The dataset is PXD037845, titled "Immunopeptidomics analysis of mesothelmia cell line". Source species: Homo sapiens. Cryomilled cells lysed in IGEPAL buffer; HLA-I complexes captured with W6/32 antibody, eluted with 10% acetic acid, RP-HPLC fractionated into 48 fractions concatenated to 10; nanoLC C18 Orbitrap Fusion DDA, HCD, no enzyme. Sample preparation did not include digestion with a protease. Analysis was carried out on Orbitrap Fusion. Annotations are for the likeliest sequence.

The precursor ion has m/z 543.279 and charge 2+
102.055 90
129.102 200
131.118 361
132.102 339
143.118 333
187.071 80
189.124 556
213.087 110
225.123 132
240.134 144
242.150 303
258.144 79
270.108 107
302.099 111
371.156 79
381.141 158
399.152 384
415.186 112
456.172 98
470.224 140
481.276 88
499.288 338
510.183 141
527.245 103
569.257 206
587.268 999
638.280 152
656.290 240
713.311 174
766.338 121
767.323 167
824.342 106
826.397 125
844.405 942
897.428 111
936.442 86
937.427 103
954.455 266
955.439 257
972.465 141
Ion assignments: y1+ 132.102, y2+ 189.124, y6+ 587.268, y8+ 844.405, y9+ 972.465, b2+ 242.150, b4+ 499.288, b8+ 897.428, b9+ 954.455, y6-H2O+ 569.257, y8-H2O+ 826.397, y9-NH3+ 955.439, b2-NH3+ 225.123, b4-H2O+ 481.276, b9-H2O+ 936.442, b9-NH3+ 937.427, internal-GE 187.071, internal-PD 213.087, internal-KE-H2O 240.134, internal-KE 258.144, internal-PDG 270.108, internal-DGE 302.099, internal-EPDG 399.152, internal-PDGEG 456.172, internal-KEPD 470.224, imm E 102.055
First choice: LQKEPDGEGL (near certain, 99%)
Molecular formula: C46H76N12O18
Calculated mass: 1084.5401 Da
Cleavages seen: 5 of 9
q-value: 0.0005
Observed mass: 1084.543 Da
Stretches of unproven order: K3-E4, P5-E8